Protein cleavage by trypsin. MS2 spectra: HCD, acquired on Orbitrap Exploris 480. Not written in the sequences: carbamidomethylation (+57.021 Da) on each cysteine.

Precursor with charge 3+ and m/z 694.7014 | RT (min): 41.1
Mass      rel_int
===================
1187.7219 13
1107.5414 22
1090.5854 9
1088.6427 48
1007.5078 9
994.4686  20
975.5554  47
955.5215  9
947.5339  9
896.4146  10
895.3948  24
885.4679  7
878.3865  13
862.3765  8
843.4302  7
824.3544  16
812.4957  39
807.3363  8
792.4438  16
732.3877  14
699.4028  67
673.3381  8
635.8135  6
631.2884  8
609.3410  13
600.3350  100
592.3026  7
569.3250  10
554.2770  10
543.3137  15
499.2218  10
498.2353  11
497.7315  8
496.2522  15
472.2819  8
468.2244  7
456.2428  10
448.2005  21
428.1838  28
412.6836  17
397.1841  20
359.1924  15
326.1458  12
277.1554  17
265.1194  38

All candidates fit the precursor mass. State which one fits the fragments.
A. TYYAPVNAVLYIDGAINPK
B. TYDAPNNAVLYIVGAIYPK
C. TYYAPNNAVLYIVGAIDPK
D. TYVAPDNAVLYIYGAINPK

C, which is TYYAPNNAVLYIVGAIDPK. For the b and y ions, the match counts are 4 for A, 1 for B, 17 for C and 1 for D.

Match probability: 0.99
Annotation: {"265.1194": "b2", "277.1554": "internal-LY", "326.1458": "internal-PNN", "359.1924": "y3", "397.1841": "internal-APNN", "428.1838": "b3", "472.2819": "y4", "496.2522": "internal-PNNAV", "499.2218": "b4", "543.3137": "y5", "600.3350": "y6", "609.3410": "internal-PNNAVL", "699.4028": "y7", "792.4438": "y15^2", "807.3363": "b7-NH3", "812.4957": "y8", "824.3544": "b7", "895.3948": "b8", "975.5554": "y9", "994.4686": "b9", "1088.6427": "y10", "1107.5414": "b10", "1187.7219": "y11"}